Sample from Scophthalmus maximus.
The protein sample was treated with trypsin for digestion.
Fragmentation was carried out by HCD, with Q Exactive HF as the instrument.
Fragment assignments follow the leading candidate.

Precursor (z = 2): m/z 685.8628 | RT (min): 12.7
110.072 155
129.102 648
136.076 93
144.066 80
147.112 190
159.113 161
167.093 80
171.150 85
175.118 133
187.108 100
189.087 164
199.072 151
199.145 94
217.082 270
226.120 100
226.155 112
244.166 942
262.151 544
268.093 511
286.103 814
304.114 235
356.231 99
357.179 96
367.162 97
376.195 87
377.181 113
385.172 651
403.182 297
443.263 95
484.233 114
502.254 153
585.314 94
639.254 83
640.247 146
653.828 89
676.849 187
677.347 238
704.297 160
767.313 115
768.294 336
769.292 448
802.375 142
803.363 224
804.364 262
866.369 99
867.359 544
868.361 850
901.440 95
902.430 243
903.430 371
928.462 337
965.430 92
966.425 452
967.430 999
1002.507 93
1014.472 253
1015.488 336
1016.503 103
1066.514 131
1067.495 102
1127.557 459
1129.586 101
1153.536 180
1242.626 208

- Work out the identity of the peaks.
  129.10 y1-18 | 147.11 y1 | 226.12 b2-17 | 226.16 y2-18 | 244.17 y2 | 356.23 b3 | 443.26 b4 | 676.85 precursor-18(2+) | 677.35 precursor-17(2+) | 928.46 y8 | 1014.47 b9 | 1015.49 y9 | 1127.56 b10 | 1242.63 y11

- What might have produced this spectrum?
  KNLSPDETEIPK
Confidence: 99%
Apparently also in the isolation window: DTSVVVEM(ox)DNSR/2 at m/z 684.30, with 175.12 y1 | 217.08 b2 | 262.15 y2 | 304.11 b3 | 376.20 y3 | 403.18 b4 | 502.25 b5 | 866.37 y7 | 965.43 y8